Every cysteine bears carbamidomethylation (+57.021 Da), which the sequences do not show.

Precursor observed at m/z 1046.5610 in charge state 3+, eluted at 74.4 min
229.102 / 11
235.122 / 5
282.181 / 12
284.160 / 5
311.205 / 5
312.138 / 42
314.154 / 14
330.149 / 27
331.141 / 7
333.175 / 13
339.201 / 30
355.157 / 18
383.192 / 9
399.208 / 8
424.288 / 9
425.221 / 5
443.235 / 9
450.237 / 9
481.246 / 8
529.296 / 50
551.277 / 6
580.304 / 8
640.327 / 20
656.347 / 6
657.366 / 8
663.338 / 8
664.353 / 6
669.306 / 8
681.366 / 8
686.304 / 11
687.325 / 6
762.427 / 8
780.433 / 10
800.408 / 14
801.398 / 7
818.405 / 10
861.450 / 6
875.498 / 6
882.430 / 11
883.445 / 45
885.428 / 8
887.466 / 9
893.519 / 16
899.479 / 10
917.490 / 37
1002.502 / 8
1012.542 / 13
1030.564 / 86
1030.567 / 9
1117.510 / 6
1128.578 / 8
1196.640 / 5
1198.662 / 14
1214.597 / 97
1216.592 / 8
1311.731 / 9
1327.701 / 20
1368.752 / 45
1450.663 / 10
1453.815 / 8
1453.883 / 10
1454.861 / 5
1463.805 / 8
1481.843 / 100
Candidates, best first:
1. HPPQGTVTVLPALGLPMTLPSFPEQPVGEK (0.90)
Mods: none
Precursor error: -0.6 ppm
Backbone bonds with an ion: 14 of 29
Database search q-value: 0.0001
Order not shown by the fragments: H1-P2, P3-T8, P11-A12, P16-T18, P20-F22, P23-E24, P26-V27, G28-K30
Peak labels: {"y3": 333.175, "y5": 529.296, "y6": 657.366, "y8": 883.445, "y11": 1214.597, "y12": 1327.701, "y12^2": 664.353, "b2": 235.122, "b8": 818.405, "b9": 917.490, "b10": 1030.567, "b12": 1198.662, "b13": 1311.731, "b14": 1368.752, "b15": 1481.843, "y6-NH3": 640.327, "b8-H2O": 800.408, "b8-NH3": 801.398, "b9-H2O": 899.479, "b9-H2O^2": 450.237, "b10-H2O": 1012.542, "internal PM": 229.102, "internal LPA": 282.181, "internal PMT-H2O": 312.138, "internal PMT": 330.149, "internal PALG": 339.201, "internal PVGE": 383.192, "internal GLPM": 399.208, "internal PEQPV": 551.277, "internal PPQGTV": 580.304}

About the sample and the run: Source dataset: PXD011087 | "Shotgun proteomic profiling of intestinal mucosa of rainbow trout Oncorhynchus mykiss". The sample analysed here came from Oncorhynchus mykiss. Conditions of this sample: material: posterior intestinal mucosa; treatment: mock exposure (sterile tryptic soya broth); time: 3 days post exposure; extract: FASP tryptic digest. Proteins were cut into peptides with trypsin. MS instrument: TripleTOF 5600.